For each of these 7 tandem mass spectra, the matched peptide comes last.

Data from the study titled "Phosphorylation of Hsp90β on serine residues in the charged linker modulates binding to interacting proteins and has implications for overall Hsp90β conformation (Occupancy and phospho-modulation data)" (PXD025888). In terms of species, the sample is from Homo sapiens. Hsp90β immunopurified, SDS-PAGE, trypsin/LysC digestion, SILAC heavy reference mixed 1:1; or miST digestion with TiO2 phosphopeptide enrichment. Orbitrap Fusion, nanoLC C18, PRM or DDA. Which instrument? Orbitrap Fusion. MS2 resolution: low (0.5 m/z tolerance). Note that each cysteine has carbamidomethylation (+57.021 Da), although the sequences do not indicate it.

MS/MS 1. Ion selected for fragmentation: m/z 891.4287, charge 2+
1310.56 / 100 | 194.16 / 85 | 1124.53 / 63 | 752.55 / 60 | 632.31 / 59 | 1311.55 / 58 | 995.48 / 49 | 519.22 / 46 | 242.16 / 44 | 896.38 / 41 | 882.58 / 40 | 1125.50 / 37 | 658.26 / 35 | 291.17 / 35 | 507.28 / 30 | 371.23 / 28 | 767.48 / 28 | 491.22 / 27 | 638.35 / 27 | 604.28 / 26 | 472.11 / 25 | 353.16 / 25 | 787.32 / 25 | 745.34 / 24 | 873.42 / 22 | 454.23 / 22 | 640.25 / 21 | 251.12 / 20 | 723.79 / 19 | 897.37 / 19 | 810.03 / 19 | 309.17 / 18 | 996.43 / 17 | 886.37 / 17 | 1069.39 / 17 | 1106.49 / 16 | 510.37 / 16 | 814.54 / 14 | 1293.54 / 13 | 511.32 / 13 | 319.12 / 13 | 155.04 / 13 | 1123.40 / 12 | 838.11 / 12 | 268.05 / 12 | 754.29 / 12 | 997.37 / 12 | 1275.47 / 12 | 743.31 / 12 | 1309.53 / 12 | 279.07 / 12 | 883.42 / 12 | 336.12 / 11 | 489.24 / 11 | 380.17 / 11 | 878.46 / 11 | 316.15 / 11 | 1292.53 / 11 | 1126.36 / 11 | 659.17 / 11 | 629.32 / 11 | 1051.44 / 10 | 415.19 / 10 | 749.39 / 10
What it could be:
  YDGK[Label:13C(6)15N(2)]WEVEEMK[Label:13C(6)15N(2)]ESK[Label:13C(6)15N(2)]: almost certain, 99%
Fragment assignments: 155.04 [y1] | 242.16 [y2] | 251.12 [a2] | 279.07 [b2] | 336.12 [b3] | 353.16 [y3-H2O] | 371.23 [y3] | 454.23 [b4-H2O] | 472.11 [b4] | 489.24 [y4-H2O or y8-H2O 2+] | 507.28 [y4] | 638.35 [y5] | 640.25 [b5-H2O] | 658.26 [b5] | 659.17 [b5 13C] | 723.79 [y11 2+] | 749.39 [y6-H2O] | 752.55 [y12 2+] | 767.48 [y6] | 787.32 [b6] | 810.03 [y13 2+] | 814.54 [b13 2+] | 882.58 [prec-H2O 2+] | 886.37 [b7] | 896.38 [y7] | 897.37 [y7 13C] | 995.48 [y8] | 996.43 [y8 13C] | 1106.49 [y9-H2O] | 1124.53 [y9] | 1125.50 [y9 13C] | 1275.47 [b10] | 1293.54 [y10-NH3] | 1310.56 [y10] | 1311.55 [y10 13C]

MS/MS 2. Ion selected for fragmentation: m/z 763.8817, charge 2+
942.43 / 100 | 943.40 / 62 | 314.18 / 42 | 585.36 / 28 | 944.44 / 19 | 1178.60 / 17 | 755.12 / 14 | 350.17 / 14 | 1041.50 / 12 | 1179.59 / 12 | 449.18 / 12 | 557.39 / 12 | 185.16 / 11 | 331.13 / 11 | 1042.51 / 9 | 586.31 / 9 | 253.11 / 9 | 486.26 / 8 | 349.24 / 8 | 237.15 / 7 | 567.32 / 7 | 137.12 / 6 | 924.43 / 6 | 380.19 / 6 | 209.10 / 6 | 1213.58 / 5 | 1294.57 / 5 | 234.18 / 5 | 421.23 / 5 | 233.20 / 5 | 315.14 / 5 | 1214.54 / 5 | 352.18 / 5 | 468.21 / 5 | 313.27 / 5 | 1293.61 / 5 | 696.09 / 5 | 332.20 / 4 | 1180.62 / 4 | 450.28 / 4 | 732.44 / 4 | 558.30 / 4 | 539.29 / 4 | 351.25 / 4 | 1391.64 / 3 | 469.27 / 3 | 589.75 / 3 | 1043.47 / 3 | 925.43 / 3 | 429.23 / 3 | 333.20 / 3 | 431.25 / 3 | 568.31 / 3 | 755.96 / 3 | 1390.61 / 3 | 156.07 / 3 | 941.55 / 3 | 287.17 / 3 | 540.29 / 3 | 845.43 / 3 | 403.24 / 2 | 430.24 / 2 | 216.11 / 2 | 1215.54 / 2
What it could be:
  K[Label:13C(6)15N(2)]PDHVPISSEDER[Label:13C(6)15N(4)]: almost certain, 99%
Fragment assignments: 185.16 [y1] | 216.11 [b2-H2O] | 234.18 [b2] | 314.18 [y2] | 331.13 [b3-H2O] | 349.24 [b3] | 429.23 [y3] | 468.21 [b4-H2O] | 486.26 [b4] | 557.39 [a5] | 558.30 [y4] | 567.32 [b5-H2O] | 585.36 [b5] | 586.31 [b5 13C] | 732.44 [y6] | 755.12 [prec-H2O 2+] | 845.43 [y7] | 924.43 [y8-H2O] | 941.55 [a9] | 942.43 [y8] | 943.40 [y8 13C] | 1041.50 [y9] | 1042.51 [y9 13C] | 1178.60 [y10] | 1179.59 [y10 13C] | 1213.58 [b11] | 1214.54 [b11 13C] | 1293.61 [y11] | 1390.61 [y12]

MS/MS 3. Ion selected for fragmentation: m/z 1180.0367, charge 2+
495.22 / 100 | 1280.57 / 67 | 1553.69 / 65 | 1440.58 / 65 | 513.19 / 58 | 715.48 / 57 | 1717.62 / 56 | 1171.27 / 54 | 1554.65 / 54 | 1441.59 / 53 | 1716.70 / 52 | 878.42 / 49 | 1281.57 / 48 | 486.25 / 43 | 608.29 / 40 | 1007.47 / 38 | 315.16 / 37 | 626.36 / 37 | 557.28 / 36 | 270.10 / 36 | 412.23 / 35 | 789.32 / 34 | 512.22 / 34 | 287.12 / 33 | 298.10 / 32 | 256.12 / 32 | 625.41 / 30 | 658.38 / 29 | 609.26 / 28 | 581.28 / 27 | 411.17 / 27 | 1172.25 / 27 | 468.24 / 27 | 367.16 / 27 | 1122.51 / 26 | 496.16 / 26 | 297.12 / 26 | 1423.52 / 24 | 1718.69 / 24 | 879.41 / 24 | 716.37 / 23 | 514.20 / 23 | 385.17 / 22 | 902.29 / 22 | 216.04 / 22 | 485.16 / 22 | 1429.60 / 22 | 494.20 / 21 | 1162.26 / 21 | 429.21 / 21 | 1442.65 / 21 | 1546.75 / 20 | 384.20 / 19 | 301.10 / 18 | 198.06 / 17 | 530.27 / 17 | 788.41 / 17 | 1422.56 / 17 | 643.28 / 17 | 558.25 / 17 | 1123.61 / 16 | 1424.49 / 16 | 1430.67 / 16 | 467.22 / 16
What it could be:
  QWNTLYLCGTDEYGTATETK[Label:13C(6)15N(2)]: almost certain, 99%
Fragment assignments: 256.12 [y2] | 287.12 [a2] | 297.12 [b2-H2O] | 298.10 [b2-NH3] | 315.16 [b2] | 367.16 [y3-H2O] | 385.17 [y3] | 411.17 [b3-H2O] | 412.23 [b3-NH3] | 429.21 [b3] | 468.24 [y4-H2O] | 486.25 [y4] | 512.22 [b4-H2O] | 513.19 [b4-NH3] | 514.20 [b4-NH3 13C] | 530.27 [b4] | 557.28 [y5] | 558.25 [y5 13C] | 626.36 [b5-NH3] | 643.28 [b5] | 658.38 [y6] | 715.48 [y7] | 716.37 [y7 13C] | 788.41 [b6-H2O] | 789.32 [b6-NH3] | 878.42 [y8] | 879.41 [y8 13C] | 902.29 [b7-NH3] | 1007.47 [y9] | 1122.51 [y10] | 1123.61 [y10 13C] | 1171.27 [prec-H2O 2+] | 1280.57 [y12] | 1281.57 [y12 13C] | 1422.56 [y13-H2O] | 1423.52 [y13-NH3] | 1424.49 [y13-NH3 13C] | 1440.58 [y13] | 1441.59 [y13 13C] | 1553.69 [y14] | 1554.65 [y14 13C] | 1716.70 [y15] | 1717.62 [y15 13C]

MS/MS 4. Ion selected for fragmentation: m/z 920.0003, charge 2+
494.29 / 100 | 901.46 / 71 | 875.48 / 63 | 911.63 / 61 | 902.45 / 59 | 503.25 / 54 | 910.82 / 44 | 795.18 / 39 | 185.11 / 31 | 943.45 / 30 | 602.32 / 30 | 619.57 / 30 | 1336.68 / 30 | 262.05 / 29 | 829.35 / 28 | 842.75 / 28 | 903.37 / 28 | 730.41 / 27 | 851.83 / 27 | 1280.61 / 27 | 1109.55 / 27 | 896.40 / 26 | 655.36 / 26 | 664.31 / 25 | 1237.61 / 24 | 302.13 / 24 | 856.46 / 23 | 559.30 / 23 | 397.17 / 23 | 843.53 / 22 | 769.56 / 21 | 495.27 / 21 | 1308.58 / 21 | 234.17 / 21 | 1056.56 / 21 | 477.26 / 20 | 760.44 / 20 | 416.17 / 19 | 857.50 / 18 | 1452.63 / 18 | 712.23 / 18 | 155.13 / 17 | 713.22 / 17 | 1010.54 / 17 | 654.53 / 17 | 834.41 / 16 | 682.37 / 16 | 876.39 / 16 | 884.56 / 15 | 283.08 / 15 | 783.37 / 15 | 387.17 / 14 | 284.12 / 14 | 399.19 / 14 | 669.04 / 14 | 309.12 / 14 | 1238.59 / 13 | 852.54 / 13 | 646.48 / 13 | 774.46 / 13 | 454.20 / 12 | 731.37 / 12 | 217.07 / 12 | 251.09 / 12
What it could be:
  K[Label:13C(6)15N(2)]NK[Label:13C(6)15N(2)]GDSHLNVQVSNFK[Label:13C(6)15N(2)]: almost certain, 99%
Fragment assignments: 155.13 [y1] | 234.17 [b2-NH3] | 251.09 [b2] | 302.13 [y2] | 387.17 [b3] | 399.19 [y3-NH3] | 416.17 [y3] | 503.25 [y4] | 559.30 [b5] | 602.32 [y5] | 619.57 [b11 2+] | 669.04 [b12 2+] | 730.41 [y6] | 731.37 [y6 13C] | 769.56 [b14 2+] | 783.37 [b7] | 795.18 [y14 2+] | 829.35 [y7] | 851.83 [y15 2+] | 896.40 [b8] | 910.82 [prec-H2O 2+] | 943.45 [y8] | 1010.54 [b9] | 1056.56 [y9] | 1109.55 [b10] | 1237.61 [b11] | 1238.59 [b11 13C] | 1280.61 [y11] | 1336.68 [b12] | 1452.63 [y13]

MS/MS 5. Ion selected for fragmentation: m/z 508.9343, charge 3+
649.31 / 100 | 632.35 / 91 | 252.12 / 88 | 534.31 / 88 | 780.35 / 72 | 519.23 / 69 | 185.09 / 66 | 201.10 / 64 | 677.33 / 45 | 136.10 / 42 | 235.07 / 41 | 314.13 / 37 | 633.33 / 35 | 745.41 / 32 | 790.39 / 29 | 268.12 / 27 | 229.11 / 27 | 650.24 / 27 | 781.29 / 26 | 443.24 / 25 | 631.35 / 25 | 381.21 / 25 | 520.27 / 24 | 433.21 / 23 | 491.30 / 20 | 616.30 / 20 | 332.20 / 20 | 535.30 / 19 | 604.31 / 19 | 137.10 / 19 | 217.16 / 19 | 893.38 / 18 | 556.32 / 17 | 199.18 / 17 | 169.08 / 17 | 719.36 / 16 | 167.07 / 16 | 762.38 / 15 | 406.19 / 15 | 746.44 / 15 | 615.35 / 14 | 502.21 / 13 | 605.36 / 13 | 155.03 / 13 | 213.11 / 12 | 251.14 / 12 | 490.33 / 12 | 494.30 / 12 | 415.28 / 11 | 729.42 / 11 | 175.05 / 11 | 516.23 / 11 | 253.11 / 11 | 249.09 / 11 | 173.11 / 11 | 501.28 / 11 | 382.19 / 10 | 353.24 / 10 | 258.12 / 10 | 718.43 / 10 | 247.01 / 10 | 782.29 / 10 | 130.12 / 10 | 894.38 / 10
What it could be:
  NHPGLLLMDTTFR[Label:13C(6)15N(4)]: almost certain, 99%
Fragment assignments: 167.07 [y1-H2O or y2 2+] | 175.05 [b3 2+] | 185.09 [y1] | 217.16 [y3 2+] | 235.07 [b2-NH3] | 252.12 [b2] | 314.13 [y2-H2O] | 332.20 [y2] | 406.19 [b4] | 433.21 [y3] | 491.30 [a5] | 501.28 [b5-H2O] | 502.21 [b5-NH3] | 516.23 [y4-H2O] | 519.23 [b5] | 520.27 [b5 13C] | 534.31 [y4] | 535.30 [y4 13C] | 631.35 [y5-H2O] | 632.35 [b6] | 633.33 [b6 13C] | 649.31 [y5] | 650.24 [y5 13C] | 745.41 [b7] | 746.44 [b7 13C] | 780.35 [y6] | 781.29 [y6 13C] | 893.38 [y7] | 894.38 [y7 13C]

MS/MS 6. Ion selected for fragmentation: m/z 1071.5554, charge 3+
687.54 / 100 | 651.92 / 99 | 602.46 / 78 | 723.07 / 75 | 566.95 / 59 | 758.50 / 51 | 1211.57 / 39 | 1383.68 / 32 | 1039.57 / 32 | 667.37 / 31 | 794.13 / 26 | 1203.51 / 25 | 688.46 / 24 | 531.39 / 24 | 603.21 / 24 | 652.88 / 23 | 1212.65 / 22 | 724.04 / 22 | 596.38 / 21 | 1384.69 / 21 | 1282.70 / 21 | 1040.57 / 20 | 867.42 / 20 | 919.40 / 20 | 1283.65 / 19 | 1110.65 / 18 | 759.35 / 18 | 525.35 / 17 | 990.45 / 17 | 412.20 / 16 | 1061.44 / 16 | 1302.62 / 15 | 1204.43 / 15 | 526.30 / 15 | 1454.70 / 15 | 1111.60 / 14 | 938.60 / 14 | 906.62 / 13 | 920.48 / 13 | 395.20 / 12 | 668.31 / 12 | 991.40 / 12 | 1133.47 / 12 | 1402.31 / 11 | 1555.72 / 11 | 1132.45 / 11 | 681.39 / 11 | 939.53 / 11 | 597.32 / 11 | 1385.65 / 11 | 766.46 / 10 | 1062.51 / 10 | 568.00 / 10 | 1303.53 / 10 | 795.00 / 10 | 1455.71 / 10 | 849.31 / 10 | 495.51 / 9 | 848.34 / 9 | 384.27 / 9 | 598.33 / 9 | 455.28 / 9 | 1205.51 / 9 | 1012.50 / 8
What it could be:
  PSTDFTQAAAAAAVAAAAATATATATATVAALQEK[Label:13C(6)15N(2)]: almost certain, 99%
Fragment assignments: 395.20 [y3-NH3] | 412.20 [y3] | 525.35 [y4] | 566.95 [b12 2+] | 596.38 [y5] | 597.32 [y5 13C] | 602.46 [b13 2+] | 651.92 [b14 2+] | 667.37 [y6] | 668.31 [y6 13C] | 687.54 [b15 2+] | 723.07 [b16 2+] | 758.50 [b17 2+] | 766.46 [y7] | 794.13 [b18 2+] | 848.34 [b8] | 867.42 [y8] | 906.62 [b21-H2O 2+] | 919.40 [b9] | 938.60 [y9] | 990.45 [b10] | 991.40 [b10 13C] | 1039.57 [y10] | 1040.57 [y10 13C] | 1061.44 [b11] | 1062.51 [b11 13C] | 1110.65 [y11] | 1111.60 [y11 13C] | 1132.45 [b12] | 1203.51 [b13] | 1204.43 [b13 13C] | 1211.57 [y12] | 1212.65 [y12 13C] | 1282.70 [y13] | 1283.65 [y13 13C] | 1302.62 [b14] | 1303.53 [b14 13C] | 1383.68 [y14] | 1384.69 [y14 13C] | 1454.70 [y15] | 1455.71 [y15 13C] | 1555.72 [y16]

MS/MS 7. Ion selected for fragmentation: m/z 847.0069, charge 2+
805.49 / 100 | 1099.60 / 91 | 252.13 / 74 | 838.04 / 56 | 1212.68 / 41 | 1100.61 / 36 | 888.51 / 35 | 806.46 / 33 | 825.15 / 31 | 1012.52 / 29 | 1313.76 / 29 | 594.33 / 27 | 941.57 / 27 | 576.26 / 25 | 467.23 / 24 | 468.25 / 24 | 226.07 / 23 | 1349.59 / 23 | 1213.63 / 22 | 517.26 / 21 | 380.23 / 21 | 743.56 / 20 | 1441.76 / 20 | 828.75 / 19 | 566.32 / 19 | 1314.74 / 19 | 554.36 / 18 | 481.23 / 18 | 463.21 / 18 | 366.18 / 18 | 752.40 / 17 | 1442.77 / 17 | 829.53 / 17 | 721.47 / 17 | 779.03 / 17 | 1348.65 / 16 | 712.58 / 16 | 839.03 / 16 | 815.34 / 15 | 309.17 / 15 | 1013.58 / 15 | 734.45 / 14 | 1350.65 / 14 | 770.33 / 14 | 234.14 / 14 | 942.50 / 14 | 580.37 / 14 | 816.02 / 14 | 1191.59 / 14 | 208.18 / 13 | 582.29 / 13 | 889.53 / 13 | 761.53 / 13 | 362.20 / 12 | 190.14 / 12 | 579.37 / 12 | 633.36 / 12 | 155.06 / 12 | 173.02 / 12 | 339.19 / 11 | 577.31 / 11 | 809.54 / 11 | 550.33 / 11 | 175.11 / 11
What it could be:
  K[Label:13C(6)15N(2)]ATATISAK[Label:13C(6)15N(2)]PQITNPK[Label:13C(6)15N(2)]: almost certain, 99%
Fragment assignments: 155.06 [y1] | 190.14 [b2-H2O] | 208.18 [b2] | 234.14 [y2-H2O] | 252.13 [y2] | 309.17 [b3] | 362.20 [b4-H2O] | 366.18 [y3] | 380.23 [b4] | 463.21 [b5-H2O] | 467.23 [y4] | 481.23 [b5] | 550.33 [y10 2+] | 566.32 [a6] | 576.26 [b6-H2O] | 580.37 [y5] | 594.33 [b6] | 721.47 [b14 2+] | 734.45 [b8-H2O or y14-H2O 2+] | 743.56 [y14 2+] | 752.40 [b8] | 779.03 [y15 2+] | 805.49 [y7] | 806.46 [y7 13C] | 838.04 [prec-H2O 2+] | 888.51 [b9] | 889.53 [b9 13C] | 941.57 [y8] | 942.50 [y8 13C] | 1012.52 [y9] | 1013.58 [y9 13C] | 1099.60 [y10] | 1100.61 [y10 13C] | 1212.68 [y11] | 1213.63 [y11 13C] | 1313.76 [y12] | 1314.74 [y12 13C] | 1441.76 [b14] | 1442.77 [b14 13C]